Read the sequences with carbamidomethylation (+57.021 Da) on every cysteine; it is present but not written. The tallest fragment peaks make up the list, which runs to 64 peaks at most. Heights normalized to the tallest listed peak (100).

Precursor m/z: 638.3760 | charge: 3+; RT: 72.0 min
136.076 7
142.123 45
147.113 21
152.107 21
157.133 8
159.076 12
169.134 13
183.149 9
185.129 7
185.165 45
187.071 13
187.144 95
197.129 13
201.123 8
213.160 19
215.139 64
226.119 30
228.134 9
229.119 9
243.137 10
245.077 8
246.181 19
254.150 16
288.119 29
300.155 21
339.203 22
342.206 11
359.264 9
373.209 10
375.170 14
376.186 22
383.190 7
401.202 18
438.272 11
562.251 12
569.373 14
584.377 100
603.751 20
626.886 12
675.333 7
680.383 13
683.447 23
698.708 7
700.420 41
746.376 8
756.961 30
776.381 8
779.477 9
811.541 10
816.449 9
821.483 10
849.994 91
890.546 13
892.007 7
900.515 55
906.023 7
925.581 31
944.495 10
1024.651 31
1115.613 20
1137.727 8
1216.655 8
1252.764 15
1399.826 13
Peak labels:
y1: 147.113
internal-TG: 159.076
internal-IV-28: 185.165
internal-GE: 187.071
a2: 187.144
b2-18: 197.129
internal-DI-28: 201.123
internal-IV: 213.160
b2: 215.139
internal-PQ: 226.119
internal-DI: 229.119
y2: 246.181
b3-18: 254.150
internal-TGE: 288.119
internal-GEI: 300.155
internal-PQL: 339.203
y3: 359.264
a4: 373.209
internal-IFD: 376.186
b4-18: 383.190
b4: 401.202
internal-VPQL: 438.272
y10^2+: 569.373
y5: 584.377
y11^2+: 626.886
y6: 683.447
y12^2+: 700.420
y13^2+: 756.961
b7: 776.381
y7: 811.541
y14^2+: 821.483
y15^2+: 849.994
y16-17^2+: 892.007
y16^2+: 900.515
y8: 925.581
y9: 1024.651
y10: 1137.727
y11: 1252.764
y12: 1399.826
Plausible peptides:
- LTGEIFDIVNKVPQLVK, probability 99%
Calculated monoisotopic mass: 1912.1033 Da; Precursor mass error: +1.5 ppm; Share of listed intensity explained: 77%; Cleavages seen: 15 of 16; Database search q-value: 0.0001; Protein: Band 7 domain-containing protein (PSYICH_LOCUS507, A0A9P0CGR8); Location: 396-412; Species: Psylliodes chrysocephalus; Neutral mass: 1912.106 Da; Order not fixed by the main ion series: P13-Q14

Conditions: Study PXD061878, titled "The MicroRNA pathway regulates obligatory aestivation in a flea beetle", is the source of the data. Organism: Psylliodes chrysocephalus. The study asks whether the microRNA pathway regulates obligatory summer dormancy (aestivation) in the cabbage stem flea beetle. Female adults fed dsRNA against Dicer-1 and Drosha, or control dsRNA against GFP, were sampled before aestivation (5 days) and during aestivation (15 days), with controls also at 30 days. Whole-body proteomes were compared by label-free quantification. Sample details: material: whole body, adult females (pool of 4). Digestion enzyme: trypsin. For these measurements the instrument was Q Exactive and fragmentation was done by HCD.